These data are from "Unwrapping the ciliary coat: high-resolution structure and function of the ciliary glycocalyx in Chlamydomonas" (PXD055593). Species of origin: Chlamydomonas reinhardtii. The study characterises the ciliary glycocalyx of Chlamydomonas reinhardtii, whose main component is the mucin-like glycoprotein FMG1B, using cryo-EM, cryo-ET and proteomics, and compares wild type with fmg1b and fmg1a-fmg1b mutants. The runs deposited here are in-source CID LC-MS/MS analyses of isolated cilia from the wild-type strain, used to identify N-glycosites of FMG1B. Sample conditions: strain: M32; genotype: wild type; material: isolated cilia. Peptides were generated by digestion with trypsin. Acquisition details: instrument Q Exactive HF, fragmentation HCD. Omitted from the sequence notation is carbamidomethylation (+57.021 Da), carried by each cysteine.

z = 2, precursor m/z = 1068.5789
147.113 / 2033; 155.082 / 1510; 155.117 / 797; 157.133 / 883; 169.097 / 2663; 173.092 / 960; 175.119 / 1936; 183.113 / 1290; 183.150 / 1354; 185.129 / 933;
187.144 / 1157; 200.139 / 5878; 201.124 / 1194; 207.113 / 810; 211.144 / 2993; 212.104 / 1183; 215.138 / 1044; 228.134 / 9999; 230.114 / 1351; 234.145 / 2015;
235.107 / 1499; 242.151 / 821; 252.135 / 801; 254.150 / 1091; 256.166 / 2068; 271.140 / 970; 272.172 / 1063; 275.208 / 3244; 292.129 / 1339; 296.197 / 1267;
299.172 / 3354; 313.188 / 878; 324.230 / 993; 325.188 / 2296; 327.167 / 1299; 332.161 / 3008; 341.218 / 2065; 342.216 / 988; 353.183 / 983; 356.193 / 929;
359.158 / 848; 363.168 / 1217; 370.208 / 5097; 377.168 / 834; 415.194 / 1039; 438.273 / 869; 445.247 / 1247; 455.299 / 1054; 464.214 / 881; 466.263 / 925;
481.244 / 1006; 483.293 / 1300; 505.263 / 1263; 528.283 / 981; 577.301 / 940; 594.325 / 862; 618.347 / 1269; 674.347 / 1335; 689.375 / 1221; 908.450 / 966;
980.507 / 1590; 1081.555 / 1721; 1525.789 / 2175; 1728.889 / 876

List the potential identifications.
AAINIQPAYLTGAYAIDDKK (99%)

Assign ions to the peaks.
ion	m/z
y1	147.113
y2	275.208
y4	505.263
y5	618.347
y6	689.375
y9	980.507
y10	1081.555
y14	1525.789
b3	256.166
b4	370.208
b5	483.293
b4-NH3	353.183
b5-NH3	466.263
b6-NH3	594.325
b17-H2O	1728.889
a4	342.216
a5	455.299
int(TGA-H2O)	212.104
int(TGA)	230.114
int(GAY)	292.129
int(AIN)	299.172
int(PAY)	332.161
int(INI)	341.218
int(NIQ)	356.193
int(DDK)	359.158
int(GAYA)	363.168
int(PAYL)	445.247

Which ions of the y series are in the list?
y1, y2, y4, y5, y6, y9, y10 and y14.

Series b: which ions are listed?
b3, b4 and b5.